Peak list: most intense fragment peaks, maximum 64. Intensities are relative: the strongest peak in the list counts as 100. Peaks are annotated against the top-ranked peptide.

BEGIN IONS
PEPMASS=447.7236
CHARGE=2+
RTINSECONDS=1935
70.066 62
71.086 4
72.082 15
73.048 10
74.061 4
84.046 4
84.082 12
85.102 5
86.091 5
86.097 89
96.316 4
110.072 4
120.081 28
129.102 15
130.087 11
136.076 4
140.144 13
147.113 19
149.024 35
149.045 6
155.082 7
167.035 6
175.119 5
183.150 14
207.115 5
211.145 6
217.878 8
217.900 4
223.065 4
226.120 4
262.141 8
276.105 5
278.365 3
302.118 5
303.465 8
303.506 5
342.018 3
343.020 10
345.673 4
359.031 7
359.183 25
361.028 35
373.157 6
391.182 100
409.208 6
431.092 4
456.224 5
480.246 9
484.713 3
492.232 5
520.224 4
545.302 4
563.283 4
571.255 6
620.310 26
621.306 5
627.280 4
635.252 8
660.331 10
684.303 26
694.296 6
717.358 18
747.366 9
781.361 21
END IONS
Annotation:
147.113	y1+
262.141	y2+
409.208	y3+
480.246	y4+
627.280	y5+
684.303	y6+
781.361	y7+
391.182	y7++
211.145	b2+
129.102	y1-H2O+
130.087	y1-NH3+
563.283	y5-CH4SO+
620.310	y6-CH4SO+
717.358	y7-CH4SO+
359.183	y7-CH4SO++
183.150	a2+
155.082	PG internal
302.118	PGM[Oxidation] internal
373.157	PGM[Oxidation]A internal
520.224	PGM[Oxidation]AF internal
635.252	PGM[Oxidation]AFD internal
70.066	Imm-P
84.082	Imm-K-NH3
86.097	Imm-L/I
120.081	Imm-F
Peptide: LPGM[Oxidation]AFDK, 99%
Modifications: oxidation on M4
Monoisotopic mass: 893.4317 Da
Precursor error: +1.1 ppm
Share of listed intensity explained: 65%
Bonds covered: 7 of 7
Source protein: RNA polymerase II subunit A C-terminal domain phosphatase SSU72 (Ssu72, Q9VWE4)
Residues: 45-52
Neutral mass: 893.433 Da

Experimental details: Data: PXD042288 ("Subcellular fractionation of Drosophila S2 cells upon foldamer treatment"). Derived from Drosophila melanogaster. The proteins were cleaved with trypsin. Tandem mass spectra were obtained on Q Exactive HF by means of HCD fragmentation.